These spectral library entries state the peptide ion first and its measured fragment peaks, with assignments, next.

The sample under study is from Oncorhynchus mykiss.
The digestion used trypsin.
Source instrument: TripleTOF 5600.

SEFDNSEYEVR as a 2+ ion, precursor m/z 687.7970
(217.079, 449) <b2>
(226.104, 110)
(230.126, 164)
(234.176, 110)
(263.100, 110)
(274.191, 501) <y2>
(286.095, 110)
(316.126, 164)
(344.025, 110)
(368.194, 110)
(403.239, 332) <y3>
(411.203, 112)
(431.087, 110)
(548.188, 110)
(561.231, 164)
(562.240, 164)
(566.299, 389) <y4>
(678.851, 110)
(695.338, 334) <y5>
(782.369, 403) <y6>
(840.381, 167)
(879.366, 219)
(896.390, 515)
(896.446, 219)
(897.412, 110)
(904.449, 110)
(918.437, 110)
(962.549, 110)
(994.404, 110) <y8-NH3>
(994.464, 117)
(1011.447, 1000) <y8>
(1012.426, 110)
(1019.447, 329)
(1022.365, 110)
(1113.473, 164)
(1114.492, 329)
(1123.491, 110)
(1141.526, 110)
(1142.490, 110)
(1158.517, 948) <y9>
(1159.443, 110)
(1159.534, 164)
(1182.482, 110) <b10-H2O>
(1270.557, 15)
(1374.665, 274)
(1490.709, 58)
Reliability: high, 99%

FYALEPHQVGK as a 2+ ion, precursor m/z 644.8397
(201.141, 39)
(207.117, 95)
(235.119, 324) <int PH>
(243.135, 58)
(266.126, 38)
(274.133, 39)
(277.132, 38)
(283.144, 577) <a2>
(311.138, 309) <b2>
(314.163, 94)
(363.177, 76) <int PHQ>
(365.200, 57)
(382.173, 174) <b3>
(406.220, 57)
(414.241, 94) <y4-NH3>
(431.253, 57) <y4>
(462.241, 114) <int PHQV>
(477.232, 113) <int YALE>
(489.774, 94) <y9++>
(492.232, 75)
(511.254, 57)
(528.279, 57)
(568.313, 190) <y5>
(627.292, 57)
(647.348, 58)
(648.362, 57)
(665.367, 1000) <y6>
(666.394, 58)
(758.396, 76)
(758.442, 57)
(775.405, 75)
(776.413, 113) <y7-H2O>
(777.364, 57)
(794.425, 209) <y7>
(797.366, 57)
(845.432, 69)
(850.452, 57)
(907.494, 268) <y8>
(932.440, 58)
(933.464, 75)
(960.540, 75) <y9-H2O>
(962.463, 57)
(978.534, 561) <y9>
(979.513, 57)
(988.578, 38)
(994.502, 38)
(1004.522, 38)
(1048.536, 38)
(1075.586, 38)
(1085.552, 57) <b9>
(1094.498, 38)
(1141.597, 94) <y10>
(1171.565, 38)
(1288.678, 159)
(1416.631, 20)
Reliability: high, 99%

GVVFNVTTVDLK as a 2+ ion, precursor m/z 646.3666
(203.101, 55)
(211.146, 197)
(214.108, 22)
(217.099, 56)
(219.152, 167)
(226.115, 45)
(247.147, 56) <int VF>
(256.166, 180) <b3>
(258.152, 33)
(260.198, 167) <y2>
(262.118, 172) <int FN>
(284.174, 55)
(297.157, 55)
(316.151, 89) <int TVD>
(325.186, 67)
(361.188, 167) <int VFN>
(363.213, 55)
(375.228, 112) <y3>
(398.208, 78)
(405.228, 67)
(416.220, 55)
(417.195, 55)
(445.216, 55)
(460.249, 56)
(472.264, 77)
(474.293, 56) <y4>
(500.246, 78) <b5-NH3>
(504.297, 78)
(571.330, 56)
(575.336, 264) <y5>
(601.324, 111)
(644.342, 77)
(664.331, 90)
(665.343, 31)
(676.391, 765) <y6>
(700.378, 44)
(775.458, 386) <y7>
(777.367, 112)
(779.356, 71)
(827.402, 44)
(872.475, 66) <y8-NH3>
(880.415, 164)
(889.503, 764) <y8>
(890.478, 147)
(890.541, 46)
(925.410, 46)
(938.421, 33)
(964.538, 44)
(994.496, 33)
(1019.499, 34)
(1019.566, 34)
(1028.524, 33)
(1036.576, 1000) <y9>
(1037.566, 229)
(1127.620, 22) <b11-H2O>
(1127.677, 22)
(1135.605, 134)
(1135.665, 179)
(1136.695, 22)
(1138.546, 22)
(1226.529, 22)
(1274.573, 23)
(1483.682, 12)
Reliability: high, 99%